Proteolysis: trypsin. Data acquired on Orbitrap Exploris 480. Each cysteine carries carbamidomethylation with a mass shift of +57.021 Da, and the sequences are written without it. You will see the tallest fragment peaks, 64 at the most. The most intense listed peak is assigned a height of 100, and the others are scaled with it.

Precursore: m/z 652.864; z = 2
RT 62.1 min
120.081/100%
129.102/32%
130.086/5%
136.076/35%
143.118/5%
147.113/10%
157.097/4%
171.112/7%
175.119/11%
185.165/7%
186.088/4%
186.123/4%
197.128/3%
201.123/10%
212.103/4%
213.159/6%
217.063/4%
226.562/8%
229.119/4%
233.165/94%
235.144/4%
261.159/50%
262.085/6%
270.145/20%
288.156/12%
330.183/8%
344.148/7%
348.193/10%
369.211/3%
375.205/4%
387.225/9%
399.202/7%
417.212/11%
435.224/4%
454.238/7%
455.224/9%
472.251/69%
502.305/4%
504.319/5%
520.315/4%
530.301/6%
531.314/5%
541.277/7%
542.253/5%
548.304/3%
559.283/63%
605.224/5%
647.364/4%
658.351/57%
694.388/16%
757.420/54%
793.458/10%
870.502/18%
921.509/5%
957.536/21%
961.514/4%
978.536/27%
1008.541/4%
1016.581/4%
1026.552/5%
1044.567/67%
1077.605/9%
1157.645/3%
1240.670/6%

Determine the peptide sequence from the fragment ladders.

In neutral form, the 2+ precursor at m/z 652.864 has a mass of 1303.713 Da.

y-ion series, C-terminus onward, starting at 19.018 (water plus a proton):
y1 147.113: +128.095 = K
y? 472.251: +325.138 = a gap that this step does not resolve
y? 559.283: +87.032 = S
y? 658.351: +99.068 = V
y? 757.420: +99.069 = V
y? 870.502: +113.082 = L/I
y? 957.536: +87.034 = S
y? 1157.645: +200.109 = a gap consistent with L/I + S, or T + V
What remains between the final y ion and the whole peptide (MH+)? 147.08 = F

b series from the N-terminal end, starting value H+ (1.007):
b2 261.159: +260.152 = a gap consistent with F + L/I
b3 348.193: +87.034 = S
b4 435.224: +87.031 = S
b5 548.304: +113.080 = L/I
b? 1044.567: +496.263 = a gap that this step does not resolve
Going from the last b ion to the whole peptide (MH+ minus water): 242.14 = a gap consistent with E + L/I, or K + N

Given the precursor mass, the b ion at 261.159 and the y ion at 1157.645 break bonds that are 113.08 apart: L/I
Given the precursor mass, the b ion at 1044.567 and the y ion at 472.251 break bonds that are 211.09 apart: a gap consistent with N + P
Given the precursor mass, the b ion at 1044.567 and the y ion at 147.113 break bonds that are 114.05 apart: a mass that would fit N, or G + G

Sequence with mass gaps: FLSSLVVS(211.09 Da)(114.05 Da)K. Each L may be isoleucine.

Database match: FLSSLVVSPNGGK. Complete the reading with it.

Gap 211.09 -> PN (211.096)
Gap 114.05 -> GG (114.043)
Calculated mass 1303.714 Da; observed 1303.713 Da.

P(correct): 0.99
Fragment ions: y1 +K = 147.11; y5 = 472.25; y6 +S = 559.28; y7 +V = 658.35; y8 +V = 757.42; y9 +L = 870.50; y10 +S = 957.54; y12 +LS = 1157.65; b2 +FL = 261.16; b3 +S = 348.19; b4 +S = 435.22; b5 +L = 548.30; b10 = 1044.57; y1-H2O = 129.10; y1-NH3 = 130.09; y2-H2O = 186.12; y5-NH3 = 455.22; y6-H2O = 541.28; y6-NH3 = 542.25; b3-H2O = 330.18; b4-H2O = 417.21; b5-H2O = 530.30; b10-H2O = 1026.55; a2 = 233.17; a5 = 520.32; a10 = 1016.58; int(LV-CO) = 185.17; int(LS) = 201.12; int(PN) = 212.10; int(LV) = 213.16; int(LSS-H2O) = 270.15; int(LSS) = 288.16; int(SSLV) = 387.23; imm. F = 120.08
Likely also present: M(+15.99)NIDDIYVGQVYEVKR [z=3] - y1 = 175.12; b2 = 262.09; b5 = 605.22; y5 = 694.39; y6 = 793.46; y7 = 921.51; y8 = 978.54; y9 = 1077.61; y10 = 1240.67